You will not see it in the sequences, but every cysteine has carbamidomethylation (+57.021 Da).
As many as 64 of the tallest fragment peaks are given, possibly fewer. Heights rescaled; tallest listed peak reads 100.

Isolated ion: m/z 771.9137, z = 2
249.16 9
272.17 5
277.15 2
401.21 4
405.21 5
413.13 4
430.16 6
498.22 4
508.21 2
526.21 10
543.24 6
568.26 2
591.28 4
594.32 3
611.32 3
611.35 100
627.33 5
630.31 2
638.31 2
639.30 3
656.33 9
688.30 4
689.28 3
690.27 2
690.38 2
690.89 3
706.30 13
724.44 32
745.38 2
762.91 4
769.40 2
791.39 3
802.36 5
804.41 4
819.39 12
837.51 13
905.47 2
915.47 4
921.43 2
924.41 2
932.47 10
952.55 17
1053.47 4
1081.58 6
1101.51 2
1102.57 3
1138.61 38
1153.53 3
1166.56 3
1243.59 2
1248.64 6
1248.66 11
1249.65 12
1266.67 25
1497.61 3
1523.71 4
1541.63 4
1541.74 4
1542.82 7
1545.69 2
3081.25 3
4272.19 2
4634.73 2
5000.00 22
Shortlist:
  YLQGEDIIPLEPR (prob. 0.99)
PTMs: none | Monoisotopic mass: 1541.8090 Da | Precursor error: +2.5 ppm | Matched intensity: 71% | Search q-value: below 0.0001 | Neutral mass: 1541.813 Da
Assigned peaks: y2 = 272.17, y3 = 401.21, y5 = 611.35, y6 = 724.44, y7 = 837.51, y8 = 952.55, y9 = 1081.58, y10 = 1138.61, y11 = 1266.67, y12^2 = 690.38, b2 = 277.15, b3 = 405.21, b5 = 591.28, b6 = 706.30, b7 = 819.39, b8 = 932.47, y5-NH3 = 594.32, y11-H2O = 1248.66, y11-NH3 = 1249.65, b6-H2O = 688.30, b6-NH3 = 689.28, b7-NH3 = 802.36, a2 = 249.16, prec-H2O^2 = 762.91, prec = 1542.82, internal QGED = 430.16, y12^2 13C = 690.89

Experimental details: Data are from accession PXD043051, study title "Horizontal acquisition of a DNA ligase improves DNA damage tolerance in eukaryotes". The sample was obtained from Adineta vaga. Sample conditions: material: whole animal soluble protein extract. Enzyme used for proteolysis: trypsin. The instrument was timsTOF Pro.